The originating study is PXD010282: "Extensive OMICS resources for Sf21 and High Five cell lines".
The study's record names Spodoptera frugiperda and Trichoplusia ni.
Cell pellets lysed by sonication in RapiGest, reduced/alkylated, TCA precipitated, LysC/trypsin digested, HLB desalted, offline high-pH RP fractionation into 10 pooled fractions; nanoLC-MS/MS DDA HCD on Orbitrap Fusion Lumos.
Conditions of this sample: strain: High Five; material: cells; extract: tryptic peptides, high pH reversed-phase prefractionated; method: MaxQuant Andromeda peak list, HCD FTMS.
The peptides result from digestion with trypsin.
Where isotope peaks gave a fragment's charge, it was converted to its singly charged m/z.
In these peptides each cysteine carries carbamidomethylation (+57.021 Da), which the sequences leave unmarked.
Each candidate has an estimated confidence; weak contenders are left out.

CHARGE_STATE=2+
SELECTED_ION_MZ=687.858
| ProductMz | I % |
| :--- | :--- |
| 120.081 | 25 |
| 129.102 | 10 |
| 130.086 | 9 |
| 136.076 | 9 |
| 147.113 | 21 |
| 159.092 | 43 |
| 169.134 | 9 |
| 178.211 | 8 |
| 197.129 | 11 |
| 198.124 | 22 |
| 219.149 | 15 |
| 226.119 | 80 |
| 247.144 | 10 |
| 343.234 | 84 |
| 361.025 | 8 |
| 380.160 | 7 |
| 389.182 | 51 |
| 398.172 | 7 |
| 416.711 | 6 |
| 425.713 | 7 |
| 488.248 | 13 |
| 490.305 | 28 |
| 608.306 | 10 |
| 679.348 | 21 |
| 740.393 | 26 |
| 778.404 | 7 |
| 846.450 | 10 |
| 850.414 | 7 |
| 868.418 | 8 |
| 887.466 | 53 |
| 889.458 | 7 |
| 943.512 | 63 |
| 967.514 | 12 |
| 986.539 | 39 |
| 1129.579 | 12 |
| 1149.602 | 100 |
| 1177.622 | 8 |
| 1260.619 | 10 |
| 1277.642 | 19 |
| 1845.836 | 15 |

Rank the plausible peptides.
PQYVFSYFPVK - confident, 99%

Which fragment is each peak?
1149.602 → y9
343.234 → y3
226.119 → b2
887.466 → y7
389.182 → b3
986.539 → y8
490.305 → y4
740.393 → y6
120.081 → immonium F
198.124 → a2
147.113 → y1
679.348 → prec-NH3++
1277.642 → y10
219.149 → internal VF-CO
488.248 → b4
197.129 → internal PV
247.144 → internal VF
129.102 → y1-H2O
1260.619 → y10-NH3
136.076 → immonium Y
169.134 → internal PV-CO
130.086 → y1-NH3
380.160 → internal FSY-H2O
398.172 → internal FSY